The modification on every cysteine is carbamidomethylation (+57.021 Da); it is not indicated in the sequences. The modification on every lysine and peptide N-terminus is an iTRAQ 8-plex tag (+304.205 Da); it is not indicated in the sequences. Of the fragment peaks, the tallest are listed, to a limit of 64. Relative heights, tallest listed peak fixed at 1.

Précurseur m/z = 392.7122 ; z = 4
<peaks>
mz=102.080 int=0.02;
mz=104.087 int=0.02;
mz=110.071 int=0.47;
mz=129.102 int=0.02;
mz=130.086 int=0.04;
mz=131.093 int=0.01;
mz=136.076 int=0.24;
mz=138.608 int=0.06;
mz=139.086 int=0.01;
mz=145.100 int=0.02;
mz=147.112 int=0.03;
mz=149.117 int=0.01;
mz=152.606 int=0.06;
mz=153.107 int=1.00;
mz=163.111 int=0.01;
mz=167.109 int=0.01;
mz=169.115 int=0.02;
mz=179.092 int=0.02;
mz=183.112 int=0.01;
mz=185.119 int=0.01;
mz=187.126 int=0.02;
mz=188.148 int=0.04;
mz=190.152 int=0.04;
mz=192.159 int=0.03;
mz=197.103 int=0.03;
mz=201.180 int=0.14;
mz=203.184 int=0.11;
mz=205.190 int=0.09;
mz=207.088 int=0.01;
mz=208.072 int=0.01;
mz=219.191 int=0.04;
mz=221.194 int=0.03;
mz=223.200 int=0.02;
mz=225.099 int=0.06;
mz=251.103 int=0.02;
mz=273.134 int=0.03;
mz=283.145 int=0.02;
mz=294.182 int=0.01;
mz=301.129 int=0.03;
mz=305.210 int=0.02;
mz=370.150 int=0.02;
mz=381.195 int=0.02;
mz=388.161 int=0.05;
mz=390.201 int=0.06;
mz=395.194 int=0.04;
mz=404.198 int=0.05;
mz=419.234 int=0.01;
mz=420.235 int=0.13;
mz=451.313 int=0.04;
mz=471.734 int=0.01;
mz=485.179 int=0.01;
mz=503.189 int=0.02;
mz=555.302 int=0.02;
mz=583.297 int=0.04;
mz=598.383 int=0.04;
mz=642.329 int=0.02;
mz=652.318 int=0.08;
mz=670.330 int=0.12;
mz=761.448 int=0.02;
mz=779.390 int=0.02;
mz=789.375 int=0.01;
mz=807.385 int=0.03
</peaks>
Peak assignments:
451.31 y1 +K
598.38 y2 +F
761.45 y3 +Y
420.24 b1 +D
583.30 b2 +Y
670.33 b3 +S
807.39 b4 +H
404.20 b4^2+
652.32 b3-H2O
789.38 b4-H2O
395.19 b4-H2O^2+
555.30 a2
642.33 a3
779.39 a4
370.15 internal YSH-H2O
388.16 internal YSH
110.07 imm. H
136.08 imm. Y
305.21 whole tag
Suggested sequence: DYSHYFK - 0.99
Mods: only the fixed ones
Elemental formula: C60[13C]14H106N16[15N]2O19
Error: -6.1 ppm
Share of listed intensity explained: 39%
Bonds covered: 6 of 6
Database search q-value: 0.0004

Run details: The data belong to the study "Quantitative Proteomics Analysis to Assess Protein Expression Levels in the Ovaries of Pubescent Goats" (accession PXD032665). This sample is of Capra hircus origin. The sample: strain: Anhui white goat; material: ovary; itraq mix: prepubertal and pubertal ovaries. Proteolytic enzyme: trypsin. Mass spectrometer: Q Exactive HF.